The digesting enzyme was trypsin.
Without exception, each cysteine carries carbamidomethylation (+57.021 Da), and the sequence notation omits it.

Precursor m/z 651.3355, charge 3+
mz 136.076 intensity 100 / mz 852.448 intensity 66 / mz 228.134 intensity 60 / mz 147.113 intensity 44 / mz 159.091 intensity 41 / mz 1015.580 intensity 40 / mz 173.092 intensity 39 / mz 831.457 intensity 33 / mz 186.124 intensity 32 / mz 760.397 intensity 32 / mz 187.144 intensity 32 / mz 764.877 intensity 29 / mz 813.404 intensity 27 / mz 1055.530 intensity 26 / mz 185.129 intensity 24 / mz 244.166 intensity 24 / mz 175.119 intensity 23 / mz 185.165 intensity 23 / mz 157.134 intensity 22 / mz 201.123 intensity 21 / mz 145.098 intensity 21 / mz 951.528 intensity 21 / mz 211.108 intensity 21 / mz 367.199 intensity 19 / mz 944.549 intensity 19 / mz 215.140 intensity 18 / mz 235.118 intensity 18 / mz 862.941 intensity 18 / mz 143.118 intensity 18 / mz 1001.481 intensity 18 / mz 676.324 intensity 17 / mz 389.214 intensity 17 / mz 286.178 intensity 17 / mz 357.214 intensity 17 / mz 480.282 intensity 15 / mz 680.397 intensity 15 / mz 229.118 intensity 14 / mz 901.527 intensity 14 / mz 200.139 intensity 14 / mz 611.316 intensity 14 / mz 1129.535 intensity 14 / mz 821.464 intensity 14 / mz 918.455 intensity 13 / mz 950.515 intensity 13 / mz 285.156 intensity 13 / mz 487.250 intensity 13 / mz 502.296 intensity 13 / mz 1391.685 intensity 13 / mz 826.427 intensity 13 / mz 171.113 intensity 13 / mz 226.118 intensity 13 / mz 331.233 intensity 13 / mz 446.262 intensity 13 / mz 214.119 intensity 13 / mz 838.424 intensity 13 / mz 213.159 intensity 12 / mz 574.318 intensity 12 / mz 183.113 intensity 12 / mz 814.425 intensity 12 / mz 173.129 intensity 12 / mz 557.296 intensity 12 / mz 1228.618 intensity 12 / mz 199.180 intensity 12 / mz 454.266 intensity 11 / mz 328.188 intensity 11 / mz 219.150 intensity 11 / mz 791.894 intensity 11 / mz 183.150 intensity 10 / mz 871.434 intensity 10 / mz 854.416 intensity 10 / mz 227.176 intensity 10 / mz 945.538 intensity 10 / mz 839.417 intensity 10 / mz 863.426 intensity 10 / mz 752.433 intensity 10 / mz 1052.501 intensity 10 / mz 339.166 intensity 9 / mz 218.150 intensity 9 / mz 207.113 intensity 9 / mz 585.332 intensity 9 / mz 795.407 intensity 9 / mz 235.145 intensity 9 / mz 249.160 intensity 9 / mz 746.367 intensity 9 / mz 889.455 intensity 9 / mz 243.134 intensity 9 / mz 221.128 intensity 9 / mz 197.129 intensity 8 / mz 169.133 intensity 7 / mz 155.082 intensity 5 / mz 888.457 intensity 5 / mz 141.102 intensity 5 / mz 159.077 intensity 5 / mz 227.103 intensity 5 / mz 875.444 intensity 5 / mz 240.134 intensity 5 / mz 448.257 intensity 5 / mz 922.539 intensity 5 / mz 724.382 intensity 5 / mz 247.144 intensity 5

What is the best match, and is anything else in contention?
VQVPHYNYVGDSILGYK (confident, 99%)

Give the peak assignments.
147.11,y1
367.20,y3
480.28,y4
680.40,y6
852.45,y8
951.53,y9
1228.62,y11
1391.69,y12
764.88,y13++
813.40,y14++
862.94,y15++
228.13,b2
724.38,b6
838.42,b7
1001.48,b8
389.21,y7-H2O++
854.42,y15-NH3++
918.46,y16-NH3++
211.11,b2-NH3
200.14,a2
136.08,imm Y

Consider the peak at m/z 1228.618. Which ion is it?
The peak at m/z 1228.618 belongs to y11, i.e. the last 11 residues (NYVGDSILGYK), charge 1+.

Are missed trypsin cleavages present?
Missed sites: 0.

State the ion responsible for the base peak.
m/z 136.076 is identified as imm Y, representing the immonium ion of tyrosine.